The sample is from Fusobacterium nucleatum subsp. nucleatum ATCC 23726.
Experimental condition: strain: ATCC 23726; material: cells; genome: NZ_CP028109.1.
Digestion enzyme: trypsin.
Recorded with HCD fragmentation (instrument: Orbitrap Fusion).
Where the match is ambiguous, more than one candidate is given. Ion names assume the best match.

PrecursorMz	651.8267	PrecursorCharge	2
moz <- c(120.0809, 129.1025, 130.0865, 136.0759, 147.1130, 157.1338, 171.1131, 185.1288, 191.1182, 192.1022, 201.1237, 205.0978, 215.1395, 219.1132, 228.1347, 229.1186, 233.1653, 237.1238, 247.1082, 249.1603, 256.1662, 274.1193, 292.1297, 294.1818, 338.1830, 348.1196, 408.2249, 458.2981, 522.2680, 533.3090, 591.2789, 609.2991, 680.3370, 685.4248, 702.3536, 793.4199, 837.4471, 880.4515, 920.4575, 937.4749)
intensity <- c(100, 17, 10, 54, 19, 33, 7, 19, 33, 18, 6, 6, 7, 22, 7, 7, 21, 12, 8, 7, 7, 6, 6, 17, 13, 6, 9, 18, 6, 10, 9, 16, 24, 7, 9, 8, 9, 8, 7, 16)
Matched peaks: 120.0809 imm(F) | 191.1182 a2 | 157.1338 int LA-CO | 680.3370 y6 | 219.1132 b2 | 185.1288 int LA | 147.1130 y1 | 294.1818 y2 | 129.1025 y1-H2O | 937.4749 y9 | 609.2991 y5 | 338.1830 a3 | 130.0865 y1-NH3 | 408.2249 y3 | 793.4199 y7 | 880.4515 y8 | 522.2680 y4 | 201.1237 int SL | 274.1193 int FGS-H2O | 292.1297 int FGS | 205.0978 int FG
Peptide candidates:
- FAFGSLASNNFK (prob. 0.99)
Formula: C61H87N15O17
Calculated monoisotopic mass: 1301.6404 Da
Precursor error: -1.2 ppm
Bond coverage: 10 of 11
Protein: YokE-like PH domain-containing protein (HMPREF0397_1572, D5RED7)
Position in protein: 109-120
Precursor neutral mass: 1301.639 Da